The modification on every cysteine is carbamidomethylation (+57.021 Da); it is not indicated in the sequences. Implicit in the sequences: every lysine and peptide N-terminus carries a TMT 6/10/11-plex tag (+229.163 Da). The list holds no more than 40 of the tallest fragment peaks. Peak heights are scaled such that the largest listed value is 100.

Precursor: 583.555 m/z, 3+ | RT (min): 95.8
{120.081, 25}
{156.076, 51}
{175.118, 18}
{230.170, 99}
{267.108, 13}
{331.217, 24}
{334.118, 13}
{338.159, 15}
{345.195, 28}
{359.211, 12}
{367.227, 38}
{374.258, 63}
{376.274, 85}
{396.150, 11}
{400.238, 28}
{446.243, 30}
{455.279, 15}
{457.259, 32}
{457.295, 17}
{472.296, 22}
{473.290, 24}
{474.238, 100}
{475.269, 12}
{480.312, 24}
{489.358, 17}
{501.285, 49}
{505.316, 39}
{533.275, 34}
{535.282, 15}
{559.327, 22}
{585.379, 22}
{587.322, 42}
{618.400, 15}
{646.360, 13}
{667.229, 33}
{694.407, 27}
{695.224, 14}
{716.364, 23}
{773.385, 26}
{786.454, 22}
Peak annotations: 156.076 -> y(1), 345.195 -> b(1), 474.238 -> b(2), 587.322 -> b(3), 716.364 -> b(4), 773.385 -> b(5), 267.108 -> y(2)-18, 396.150 -> y(3)-18, 446.243 -> a(2), 559.327 -> a(3), 230.170 -> intact tag
Possible sequences: {"DEIEGLS(+79.97)S(+79.97)DEEH": "very strong"}
PTMs: phosphorylation on S7 and phosphorylation on S8; Calculated monoisotopic mass: 1747.6430 Da; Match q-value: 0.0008; Protein match: Alpha- and gamma-adaptin-binding protein p34 (AAGAB, Q6PD74); Position in protein: 304-315; Species: Homo sapiens; Precursor neutral mass: 1747.643 Da

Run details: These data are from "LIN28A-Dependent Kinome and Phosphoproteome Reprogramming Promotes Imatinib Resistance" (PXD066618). Source species: Homo sapiens. SP3 cleanup, LysC/trypsin digestion, TMT-11plex labelling with pervanadate-treated pTyr booster channel; SH2-superbinder pTyr enrichment then Ti4+-IMAC pSer/pThr enrichment; high-pH reversed-phase fractionation; nanoLC C18 on a Q Exactive Plus in DDA mode. Proteolysis: trypsin. How were the spectra acquired? On Q Exactive Plus, using HCD.